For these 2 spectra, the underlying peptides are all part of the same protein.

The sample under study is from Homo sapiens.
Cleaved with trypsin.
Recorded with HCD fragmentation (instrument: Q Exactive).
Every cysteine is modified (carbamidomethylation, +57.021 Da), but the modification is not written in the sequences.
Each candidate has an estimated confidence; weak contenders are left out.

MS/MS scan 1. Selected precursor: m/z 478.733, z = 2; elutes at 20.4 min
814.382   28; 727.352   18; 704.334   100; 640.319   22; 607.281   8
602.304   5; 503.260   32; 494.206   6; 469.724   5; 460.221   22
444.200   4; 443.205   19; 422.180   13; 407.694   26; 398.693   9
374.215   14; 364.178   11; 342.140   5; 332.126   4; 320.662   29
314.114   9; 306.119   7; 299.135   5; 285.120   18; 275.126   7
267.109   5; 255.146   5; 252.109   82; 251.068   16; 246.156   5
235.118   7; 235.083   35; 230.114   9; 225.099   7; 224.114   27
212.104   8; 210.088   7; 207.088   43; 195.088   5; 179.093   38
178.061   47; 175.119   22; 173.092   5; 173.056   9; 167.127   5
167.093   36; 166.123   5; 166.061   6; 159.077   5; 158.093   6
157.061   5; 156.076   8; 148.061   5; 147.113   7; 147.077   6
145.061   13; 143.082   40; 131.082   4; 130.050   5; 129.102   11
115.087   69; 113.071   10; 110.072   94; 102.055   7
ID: AASSHEQAR
How sure: 0.99
Annotation:
102.06 immonium E
110.07 immonium H
115.09 a2
131.08 AS-CO internal
143.08 b2
158.09 y1-NH3
159.08 AS internal
175.12 y1
207.09 SH-H2O internal
212.10 b3-H2O
225.10 SH internal
230.11 b3
246.16 y2
267.11 HE internal
299.14 b4-H2O
320.66 y5^2+
364.18 y6^2+
374.22 y3
398.69 y7-H2O^2+
407.69 y7^2+
469.72 precursor-H2O^2+
503.26 y4
640.32 y5
727.35 y6
814.38 y7

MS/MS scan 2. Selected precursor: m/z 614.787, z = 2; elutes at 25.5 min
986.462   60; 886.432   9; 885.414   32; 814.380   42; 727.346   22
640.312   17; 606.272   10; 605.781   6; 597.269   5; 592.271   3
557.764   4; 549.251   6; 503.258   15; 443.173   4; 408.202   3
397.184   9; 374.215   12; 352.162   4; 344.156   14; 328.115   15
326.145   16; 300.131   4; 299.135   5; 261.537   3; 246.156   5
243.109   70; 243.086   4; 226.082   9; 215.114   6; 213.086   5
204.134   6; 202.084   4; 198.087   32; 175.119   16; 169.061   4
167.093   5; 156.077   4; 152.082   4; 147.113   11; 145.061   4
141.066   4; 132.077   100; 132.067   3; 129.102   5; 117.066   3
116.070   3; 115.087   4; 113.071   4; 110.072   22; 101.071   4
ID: SGQAASSHEQAR
How sure: 0.99
Annotation:
101.07 immonium Q
110.07 immonium H
117.07 a2
145.06 b2
175.12 y1
246.16 y2
326.15 b4-H2O
344.16 b4
374.22 y3
397.18 b5-H2O
503.26 y4
605.78 precursor-H2O^2+
606.27 precursor-NH3^2+
640.31 y5
727.35 y6
814.38 y7
885.41 y8

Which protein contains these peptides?
Filaggrin (FLG, P20930).